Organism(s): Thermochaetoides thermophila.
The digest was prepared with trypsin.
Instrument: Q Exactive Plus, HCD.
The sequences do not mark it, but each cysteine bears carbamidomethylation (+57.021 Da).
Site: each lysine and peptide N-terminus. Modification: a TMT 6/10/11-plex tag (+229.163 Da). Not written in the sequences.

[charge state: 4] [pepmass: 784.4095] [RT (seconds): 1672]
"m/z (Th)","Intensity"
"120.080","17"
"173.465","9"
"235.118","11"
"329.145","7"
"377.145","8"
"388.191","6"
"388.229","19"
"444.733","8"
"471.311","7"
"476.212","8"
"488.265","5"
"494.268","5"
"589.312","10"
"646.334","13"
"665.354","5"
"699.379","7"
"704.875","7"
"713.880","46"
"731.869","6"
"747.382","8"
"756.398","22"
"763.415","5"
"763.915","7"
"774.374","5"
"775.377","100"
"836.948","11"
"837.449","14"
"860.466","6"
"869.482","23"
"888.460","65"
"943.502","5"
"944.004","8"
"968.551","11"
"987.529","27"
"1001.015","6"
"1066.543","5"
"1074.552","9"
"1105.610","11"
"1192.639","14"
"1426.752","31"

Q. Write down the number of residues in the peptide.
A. It contains 28 residues.

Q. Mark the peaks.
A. 388.229 -> y4, 699.379 -> y7 +PVN(deam), 756.398 -> y8 +G, 869.482 -> y9 +L, 968.551 -> y10 +V, 1105.610 -> y11 +H, 1192.639 -> y12 +S, 665.354 -> y13++ +H, 1426.752 -> y14 +P, 713.880 -> y14++, 763.415 -> y15++ +V, 836.948 -> y16++ +F, 943.502 -> y18++ +NV, 1001.015 -> y19++ +D, 1074.552 -> y20++ +F, 488.265 -> b3 +GSN, 589.312 -> b4 +T, 646.334 -> b5 +G, 775.377 -> b6 +E, 888.460 -> b7 +L, 987.529 -> b8 +V, 704.875 -> y14-H2O++, 747.382 -> a6, 860.466 -> a7, 235.118 -> int. PH, 329.145 -> int. DNV, 377.145 -> int. FDN, 476.212 -> int. VFDN, 120.080 -> imm(F), 763.915 -> y15++ isotope, 837.449 -> y16++ isotope, 944.004 -> y18++ isotope

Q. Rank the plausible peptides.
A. GSNTGELVFDNVFVPHSHVLGPVN(deam)GGVR (probable)